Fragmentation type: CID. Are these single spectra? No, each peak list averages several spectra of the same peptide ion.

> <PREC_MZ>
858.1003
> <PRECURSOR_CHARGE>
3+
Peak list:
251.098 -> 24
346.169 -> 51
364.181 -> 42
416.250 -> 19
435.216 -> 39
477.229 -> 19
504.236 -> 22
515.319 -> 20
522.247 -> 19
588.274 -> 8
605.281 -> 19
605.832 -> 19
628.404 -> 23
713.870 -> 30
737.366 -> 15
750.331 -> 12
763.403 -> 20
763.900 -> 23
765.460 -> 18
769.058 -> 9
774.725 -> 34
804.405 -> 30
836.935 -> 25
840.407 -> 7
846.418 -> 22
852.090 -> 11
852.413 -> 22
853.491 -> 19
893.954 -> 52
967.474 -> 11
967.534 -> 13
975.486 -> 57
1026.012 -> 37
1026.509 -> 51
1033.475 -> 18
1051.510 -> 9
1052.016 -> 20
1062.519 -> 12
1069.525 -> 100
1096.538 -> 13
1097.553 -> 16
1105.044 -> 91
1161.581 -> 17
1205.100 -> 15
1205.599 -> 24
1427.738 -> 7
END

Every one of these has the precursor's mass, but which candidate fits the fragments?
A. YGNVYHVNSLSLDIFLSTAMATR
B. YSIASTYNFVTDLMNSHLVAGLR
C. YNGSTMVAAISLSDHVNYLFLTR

B
Counting the matched b and y ions gives 2 for A, 19 for B and 1 for C.

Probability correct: 99%
Assignments: y4 416.250, y5 515.319, y6 628.404, y7 765.460, y11(2+) 605.832, y13(2+) 713.870, y14(2+) 763.403, y15(2+) 836.935, y16(2+) 893.954, y17(2+) 975.486, y18(2+) 1026.012, y19(2+) 1069.525, y20(2+) 1105.044, y21(2+) 1161.581, y21(3+) 774.725, y22(2+) 1205.100, b2 251.098, b3 364.181, b4 435.216, b5 522.247, y20-NH3(2+) 1096.538, b3-H2O 346.169, b5-H2O 504.236, b6-H2O 605.281, p-H2O(3+) 852.090, p-NH3(3+) 852.413, y14(2+) iso1 763.900, y18(2+) iso1 1026.509, y22(2+) iso1 1205.599